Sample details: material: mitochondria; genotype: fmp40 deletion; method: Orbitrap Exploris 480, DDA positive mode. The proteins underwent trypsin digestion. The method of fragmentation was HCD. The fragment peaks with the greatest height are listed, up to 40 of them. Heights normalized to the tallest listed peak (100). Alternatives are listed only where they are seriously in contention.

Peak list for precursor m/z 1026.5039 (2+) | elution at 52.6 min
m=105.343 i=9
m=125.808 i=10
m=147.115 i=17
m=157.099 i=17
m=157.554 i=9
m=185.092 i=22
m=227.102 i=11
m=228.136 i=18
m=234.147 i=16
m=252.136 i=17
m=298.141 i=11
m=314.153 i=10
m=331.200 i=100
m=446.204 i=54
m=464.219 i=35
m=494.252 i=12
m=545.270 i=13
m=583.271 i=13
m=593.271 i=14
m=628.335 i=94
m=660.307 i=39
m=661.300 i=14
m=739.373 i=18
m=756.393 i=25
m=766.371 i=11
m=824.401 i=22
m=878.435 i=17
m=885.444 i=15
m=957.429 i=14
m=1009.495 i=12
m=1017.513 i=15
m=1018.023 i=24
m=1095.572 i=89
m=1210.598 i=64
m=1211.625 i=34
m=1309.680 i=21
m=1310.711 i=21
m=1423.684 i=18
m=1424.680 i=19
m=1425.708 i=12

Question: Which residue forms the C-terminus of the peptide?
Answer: K (lysine).

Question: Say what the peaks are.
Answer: 147.12 [y1 +K], 234.15 [y2 +S], 331.20 [y3 +P], 628.34 [y6 +PAE], 756.39 [y7 +Q], 885.44 [y8 +E], 1095.57 [y10 +PL], 1210.60 [y11 +D], 1309.68 [y12 +V], 227.10 [b2 +EP], 298.14 [b3 +A], 957.43 [b9], 1424.68 [b13], 739.37 [y7-NH3], 464.22 [b5-H2O], 824.40 [b8-H2O], 1017.51 [prec-H2O^2], 157.10 [int(PS-CO)], 185.09 [int(PS)], 446.20 [int(PSFN)], 660.31 [int(PSFNVD)], 1018.02 [prec-H2O^2 13C]

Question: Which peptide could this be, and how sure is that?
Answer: EPAPSFNVDPLEQPAEPSK
Confidence: 0.99
Not ruled out: none

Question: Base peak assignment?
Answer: Peak at m/z 331.200, assigned y3: the last 3 residues (PSK), charge 1+.

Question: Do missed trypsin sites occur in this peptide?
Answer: Zero.

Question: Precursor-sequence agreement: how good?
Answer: Against the calculated m/z of 1026.4997, the error is +4.1 ppm.